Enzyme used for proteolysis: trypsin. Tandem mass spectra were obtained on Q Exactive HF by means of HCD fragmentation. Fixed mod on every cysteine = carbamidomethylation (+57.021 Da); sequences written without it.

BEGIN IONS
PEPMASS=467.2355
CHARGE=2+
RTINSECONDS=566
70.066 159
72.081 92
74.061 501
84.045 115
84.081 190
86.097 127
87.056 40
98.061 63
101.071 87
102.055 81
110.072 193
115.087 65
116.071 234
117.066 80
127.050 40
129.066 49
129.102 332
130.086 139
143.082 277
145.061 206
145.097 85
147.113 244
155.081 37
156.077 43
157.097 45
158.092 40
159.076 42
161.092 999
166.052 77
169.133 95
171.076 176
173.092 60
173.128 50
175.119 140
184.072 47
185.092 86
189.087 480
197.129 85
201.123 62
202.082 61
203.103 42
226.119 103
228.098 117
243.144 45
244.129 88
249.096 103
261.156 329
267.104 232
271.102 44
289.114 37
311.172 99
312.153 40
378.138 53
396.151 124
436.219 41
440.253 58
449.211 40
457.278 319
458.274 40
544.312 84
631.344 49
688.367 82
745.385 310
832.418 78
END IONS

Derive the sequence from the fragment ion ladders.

Precursor record: m/z 467.2355 | charge 2+ | neutral mass 932.456 Da.

Reading from the C-terminal end, the y series starts at water plus a proton (19.018):
y1 147.113: +128.095 = K
y2 261.156: +114.043 = N
y4 457.278: +196.122 = a gap, perhaps P + V
y5 544.312: +87.034 = S
y6 631.344: +87.032 = S
y7 688.367: +57.023 = G
y8 745.385: +57.018 = G
y9 832.418: +87.033 = S
End of the y ladder to MH+: 101.05 = T

The steps fix TSGGSS[196.122]NK, where a mass stands for residues that they leave open.

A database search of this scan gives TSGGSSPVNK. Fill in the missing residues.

- PV: calculated 196.121, observed 196.122
Total: 932.456 Da calculated, 932.456 Da from the precursor.

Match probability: 99%
Assigned peaks: 161.092 a2 | 74.061 a1 | 189.087 b2 | 129.102 y1-H2O | 261.156 y2 | 457.278 y4 | 745.385 y8 | 147.113 y1 | 145.061 int(SG) | 84.081 K-NH3 immonium | 171.076 b2-H2O | 70.066 P immonium | 130.086 y1-NH3 | 228.098 b3-H2O | 311.172 int(PVN) | 169.133 int(PV-CO) | 72.081 V immonium | 244.129 y2-NH3 | 185.092 int(SP) | 197.129 int(PV) | 544.312 y5 | 688.367 y7 | 117.066 int(SG-CO) | 832.418 y9 | 202.082 int(SGG) | 440.253 y4-NH3 | 631.344 y6 | 184.072 int(SGG-H2O) | 157.097 int(SP-CO) | 243.144 y2-H2O | 127.050 int(SG-H2O) | 87.056 N immonium | 289.114 int(SGGS)